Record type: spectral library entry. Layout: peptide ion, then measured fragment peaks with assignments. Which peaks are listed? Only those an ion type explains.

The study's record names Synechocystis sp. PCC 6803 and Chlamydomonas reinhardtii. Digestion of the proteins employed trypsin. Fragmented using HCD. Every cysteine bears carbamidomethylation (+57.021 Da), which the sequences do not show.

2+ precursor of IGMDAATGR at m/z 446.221
171.113 138 b2
175.118 68 y1
404.225 96 y4
475.260 395 y5
590.288 390 y6
721.325 211 y7
778.349 999 y8
P(correct): 0.99

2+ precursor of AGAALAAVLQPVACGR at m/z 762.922
200.103 357 b3
226.117 171 int. QP
271.140 268 b4
356.229 238 a5
384.223 296 b5
455.260 307 b6
526.295 237 b7
625.368 243 b8
659.324 972 y6
787.385 408 y7
900.466 899 y8
999.535 575 y9
1070.577 999 y10
1141.611 590 y11
P(correct): 0.99